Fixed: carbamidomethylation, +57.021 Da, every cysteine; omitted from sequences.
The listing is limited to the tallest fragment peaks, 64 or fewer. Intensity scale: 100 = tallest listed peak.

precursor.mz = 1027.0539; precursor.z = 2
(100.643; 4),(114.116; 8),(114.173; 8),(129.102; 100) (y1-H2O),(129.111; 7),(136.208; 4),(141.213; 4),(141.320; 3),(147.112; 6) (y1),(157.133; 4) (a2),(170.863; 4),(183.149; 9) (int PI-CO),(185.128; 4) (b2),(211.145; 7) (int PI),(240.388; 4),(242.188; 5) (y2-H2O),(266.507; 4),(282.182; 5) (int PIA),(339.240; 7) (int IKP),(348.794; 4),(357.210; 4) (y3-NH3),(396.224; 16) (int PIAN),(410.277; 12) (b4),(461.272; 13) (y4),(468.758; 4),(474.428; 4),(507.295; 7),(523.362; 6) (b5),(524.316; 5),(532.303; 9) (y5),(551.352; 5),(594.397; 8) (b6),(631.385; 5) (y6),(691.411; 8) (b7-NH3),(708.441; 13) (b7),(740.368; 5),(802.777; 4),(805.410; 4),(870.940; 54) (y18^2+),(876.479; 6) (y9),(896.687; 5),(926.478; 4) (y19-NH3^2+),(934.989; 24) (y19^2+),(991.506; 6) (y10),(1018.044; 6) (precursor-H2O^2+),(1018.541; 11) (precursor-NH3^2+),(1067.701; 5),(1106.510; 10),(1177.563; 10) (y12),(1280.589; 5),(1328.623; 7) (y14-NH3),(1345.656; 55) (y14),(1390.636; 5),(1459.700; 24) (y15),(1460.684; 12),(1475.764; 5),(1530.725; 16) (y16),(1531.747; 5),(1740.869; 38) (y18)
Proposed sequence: AIKPIANPAADDASSVASNIK
Chance of being right: 0.99
Formula: C88H149N25O31 | Theoretical neutral mass: 2052.0851 Da | Error: +4.0 ppm | Explained intensity: 78% | Cleavages seen: 13 of 20 | Organism: Marchantia polymorpha

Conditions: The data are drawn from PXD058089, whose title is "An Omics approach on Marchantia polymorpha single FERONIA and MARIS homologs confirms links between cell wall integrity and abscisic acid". The sample derives from Marchantia polymorpha. Sample details: run type: fraction series; material: thallus with rhizoids; pooled conditions: Tak-1, Tak-2, Mpfer-1, Mpmri-1; extract: strong cation exchange fractionation; fraction: SCX fraction 6. The proteins were cleaved with trypsin. Setup: Q Exactive Plus, HCD.